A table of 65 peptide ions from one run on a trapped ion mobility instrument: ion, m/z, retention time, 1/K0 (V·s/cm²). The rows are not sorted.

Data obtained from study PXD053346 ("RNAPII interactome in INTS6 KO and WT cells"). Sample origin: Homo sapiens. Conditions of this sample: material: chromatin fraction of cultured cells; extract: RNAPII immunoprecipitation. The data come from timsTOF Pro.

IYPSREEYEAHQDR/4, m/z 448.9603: 10.0 min, 1/K0 0.750
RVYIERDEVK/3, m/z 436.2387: 9.7 min, 1/K0 0.747
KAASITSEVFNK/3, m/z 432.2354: 17.3 min, 1/K0 0.750
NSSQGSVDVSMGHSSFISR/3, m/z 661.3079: 19.9 min, 1/K0 0.876
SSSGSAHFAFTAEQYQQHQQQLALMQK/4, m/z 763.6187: 24.5 min, 1/K0 0.947
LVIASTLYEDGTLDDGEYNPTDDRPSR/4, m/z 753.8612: 30.4 min, 1/K0 0.947
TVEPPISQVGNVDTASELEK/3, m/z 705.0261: 27.1 min, 1/K0 0.932
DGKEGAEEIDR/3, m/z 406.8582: 7.7 min, 1/K0 0.726
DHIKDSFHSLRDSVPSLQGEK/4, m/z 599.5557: 21.0 min, 1/K0 0.842
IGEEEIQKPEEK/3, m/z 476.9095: 11.3 min, 1/K0 0.786
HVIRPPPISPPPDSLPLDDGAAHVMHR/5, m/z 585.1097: 25.0 min, 1/K0 0.886
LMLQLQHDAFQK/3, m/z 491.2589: 24.6 min, 1/K0 0.759
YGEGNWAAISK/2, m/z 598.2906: 20.8 min, 1/K0 0.884
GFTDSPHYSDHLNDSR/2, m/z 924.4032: 13.9 min, 1/K0 1.080
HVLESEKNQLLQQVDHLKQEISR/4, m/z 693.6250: 30.3 min, 1/K0 0.884
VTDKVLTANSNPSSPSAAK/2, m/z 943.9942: 12.1 min, 1/K0 1.087
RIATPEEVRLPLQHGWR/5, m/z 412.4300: 23.0 min, 1/K0 0.763
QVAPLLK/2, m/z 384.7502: 17.8 min, 1/K0 0.828
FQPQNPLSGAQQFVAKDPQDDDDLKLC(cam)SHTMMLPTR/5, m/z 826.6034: 31.6 min, 1/K0 1.024
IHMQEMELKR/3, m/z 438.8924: 14.1 min, 1/K0 0.740
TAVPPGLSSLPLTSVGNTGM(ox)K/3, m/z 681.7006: 32.9 min, 1/K0 1.009
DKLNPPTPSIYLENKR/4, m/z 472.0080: 21.5 min, 1/K0 0.803
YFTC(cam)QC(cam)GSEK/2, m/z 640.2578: 10.9 min, 1/K0 0.893
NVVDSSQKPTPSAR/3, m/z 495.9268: 8.2 min, 1/K0 0.778
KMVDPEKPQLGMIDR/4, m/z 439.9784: 18.7 min, 1/K0 0.793
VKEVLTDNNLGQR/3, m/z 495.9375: 14.1 min, 1/K0 0.756
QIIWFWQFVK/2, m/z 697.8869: 42.8 min, 1/K0 0.964
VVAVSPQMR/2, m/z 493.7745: 14.9 min, 1/K0 0.809
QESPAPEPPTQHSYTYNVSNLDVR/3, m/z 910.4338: 23.0 min, 1/K0 0.993
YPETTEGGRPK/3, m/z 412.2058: 7.0 min, 1/K0 0.723
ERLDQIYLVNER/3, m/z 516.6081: 24.1 min, 1/K0 0.800
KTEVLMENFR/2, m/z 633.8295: 19.4 min, 1/K0 0.938
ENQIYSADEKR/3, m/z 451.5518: 9.0 min, 1/K0 0.764
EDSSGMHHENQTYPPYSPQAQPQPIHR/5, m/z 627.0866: 14.9 min, 1/K0 0.874
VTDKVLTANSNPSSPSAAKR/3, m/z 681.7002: 10.5 min, 1/K0 0.905
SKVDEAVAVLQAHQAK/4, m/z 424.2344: 19.9 min, 1/K0 0.777
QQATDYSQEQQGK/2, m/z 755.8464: 7.3 min, 1/K0 0.945
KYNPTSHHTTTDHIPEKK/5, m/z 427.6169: 5.6 min, 1/K0 0.745
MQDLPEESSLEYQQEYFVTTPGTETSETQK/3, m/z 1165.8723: 31.6 min, 1/K0 1.123
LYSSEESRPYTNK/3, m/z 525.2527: 10.2 min, 1/K0 0.792
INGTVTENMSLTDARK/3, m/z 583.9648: 17.2 min, 1/K0 0.844
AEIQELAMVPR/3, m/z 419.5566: 27.7 min, 1/K0 0.767
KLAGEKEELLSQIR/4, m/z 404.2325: 18.6 min, 1/K0 0.738
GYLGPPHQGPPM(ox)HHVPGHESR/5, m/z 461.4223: 9.5 min, 1/K0 0.787
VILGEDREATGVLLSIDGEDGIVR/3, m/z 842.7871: 35.2 min, 1/K0 0.955
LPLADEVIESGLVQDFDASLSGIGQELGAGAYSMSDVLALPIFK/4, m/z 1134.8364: 43.1 min, 1/K0 1.302
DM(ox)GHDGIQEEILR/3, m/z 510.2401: 21.0 min, 1/K0 0.783
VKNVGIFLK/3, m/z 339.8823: 20.0 min, 1/K0 0.720
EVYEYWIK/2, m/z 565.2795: 27.7 min, 1/K0 0.859
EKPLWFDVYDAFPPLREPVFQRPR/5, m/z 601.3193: 40.8 min, 1/K0 0.891
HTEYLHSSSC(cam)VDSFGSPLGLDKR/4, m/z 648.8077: 21.8 min, 1/K0 0.934
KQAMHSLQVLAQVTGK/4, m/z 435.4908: 21.4 min, 1/K0 0.745
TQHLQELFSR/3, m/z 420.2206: 20.0 min, 1/K0 0.750
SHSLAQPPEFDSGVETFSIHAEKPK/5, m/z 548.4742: 24.0 min, 1/K0 0.833
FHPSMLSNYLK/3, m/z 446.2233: 26.3 min, 1/K0 0.746
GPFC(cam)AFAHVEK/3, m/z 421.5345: 20.8 min, 1/K0 0.729
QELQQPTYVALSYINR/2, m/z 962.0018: 32.7 min, 1/K0 1.139
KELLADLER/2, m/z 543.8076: 19.9 min, 1/K0 0.861
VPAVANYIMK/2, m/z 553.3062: 26.7 min, 1/K0 0.875
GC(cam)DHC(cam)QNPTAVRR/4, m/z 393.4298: 5.6 min, 1/K0 0.708
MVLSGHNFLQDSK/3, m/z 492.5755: 22.1 min, 1/K0 0.753
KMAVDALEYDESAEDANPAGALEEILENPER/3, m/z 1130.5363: 42.2 min, 1/K0 1.069
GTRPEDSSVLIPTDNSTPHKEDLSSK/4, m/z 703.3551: 16.0 min, 1/K0 0.893
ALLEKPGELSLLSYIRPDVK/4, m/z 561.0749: 35.4 min, 1/K0 0.859
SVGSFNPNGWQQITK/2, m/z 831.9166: 28.0 min, 1/K0 1.019